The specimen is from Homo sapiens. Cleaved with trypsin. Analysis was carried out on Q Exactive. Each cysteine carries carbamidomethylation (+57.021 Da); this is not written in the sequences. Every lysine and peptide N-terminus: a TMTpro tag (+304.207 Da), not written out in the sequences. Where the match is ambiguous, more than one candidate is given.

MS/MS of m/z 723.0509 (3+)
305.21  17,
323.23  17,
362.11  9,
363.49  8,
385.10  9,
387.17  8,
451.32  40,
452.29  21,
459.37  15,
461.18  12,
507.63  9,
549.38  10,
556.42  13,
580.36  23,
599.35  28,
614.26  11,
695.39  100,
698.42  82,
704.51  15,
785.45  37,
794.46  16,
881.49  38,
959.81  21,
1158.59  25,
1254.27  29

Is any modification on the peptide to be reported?
No, nothing to report.

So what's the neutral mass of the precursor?
2166.131 Da, obtained as 3 × (m/z − 1.00728).

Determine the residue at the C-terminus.
Lysine, i.e. K.

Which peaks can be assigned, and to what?
y1 = 451.32, y2 = 580.36, y3 = 695.39, y4 = 794.46, y5 = 881.49, b1 = 452.29, b2 = 599.35, b3 = 698.42, b4 = 785.45, b7 = 1158.59, internal SCN = 362.11, internal VSCN = 461.18

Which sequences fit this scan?
FFVSCNVQSVDEK
Posterior probability: 99%
Runners-up: -